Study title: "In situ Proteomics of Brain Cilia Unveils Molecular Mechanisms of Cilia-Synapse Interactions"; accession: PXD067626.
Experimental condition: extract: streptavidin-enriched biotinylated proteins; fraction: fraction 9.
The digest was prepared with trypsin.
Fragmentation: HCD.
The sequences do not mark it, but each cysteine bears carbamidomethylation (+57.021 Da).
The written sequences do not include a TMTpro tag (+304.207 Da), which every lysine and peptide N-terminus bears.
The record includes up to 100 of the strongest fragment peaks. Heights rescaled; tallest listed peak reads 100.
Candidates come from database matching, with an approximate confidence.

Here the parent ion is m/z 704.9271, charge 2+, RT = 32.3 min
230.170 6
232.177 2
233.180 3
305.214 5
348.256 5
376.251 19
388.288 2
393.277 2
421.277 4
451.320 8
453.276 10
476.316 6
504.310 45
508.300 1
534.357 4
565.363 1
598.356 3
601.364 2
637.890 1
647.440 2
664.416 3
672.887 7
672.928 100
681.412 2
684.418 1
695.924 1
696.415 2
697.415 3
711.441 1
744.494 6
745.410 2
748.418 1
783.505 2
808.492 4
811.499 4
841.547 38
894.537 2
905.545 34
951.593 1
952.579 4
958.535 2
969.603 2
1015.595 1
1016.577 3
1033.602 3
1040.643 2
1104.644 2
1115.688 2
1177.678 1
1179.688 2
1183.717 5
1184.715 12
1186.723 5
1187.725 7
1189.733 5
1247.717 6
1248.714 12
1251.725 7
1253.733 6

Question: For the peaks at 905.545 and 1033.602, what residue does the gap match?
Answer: Taking the difference yields 128.057, in agreement with glutamine (Q), residue mass 128.059.

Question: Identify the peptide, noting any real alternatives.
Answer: AQPPLM[+15.9949]K
Posterior probability: 0.99

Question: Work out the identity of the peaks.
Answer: 305.214 = intact tag; 348.256 = a1; 376.251 = b1; 421.277 = y5-CH4SO++; 451.320 = y1; 453.276 = y5++; 476.316 = a2; 504.310 = b2; 534.357 = y2-CH4SO; 598.356 = y2; 601.364 = b3; 647.440 = y3-CH4SO; 672.928 = prec-CH4SO++; 695.924 = prec-H2O++; 696.415 = prec-NH3++; 711.441 = y3; 744.494 = y4-CH4SO; 783.505 = a5; 808.492 = y4; 811.499 = b5; 841.547 = y5-CH4SO; 894.537 = b6-CH4SO; 905.545 = y5; 958.535 = b6; 969.603 = y6-CH4SO; 1016.577 = y6-NH3; 1033.602 = y6

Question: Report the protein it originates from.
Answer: Actin-related protein 10 (Actr10, Q9QZB7), residues 404 to 410.

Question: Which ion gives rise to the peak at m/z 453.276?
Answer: mz=453.276; ion=y5++; description=the last 5 residues (PPLMK), charge 2+

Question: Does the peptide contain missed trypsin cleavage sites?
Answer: Count: 0.

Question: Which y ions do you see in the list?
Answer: y1, y2, y3, y4, y5 and y6.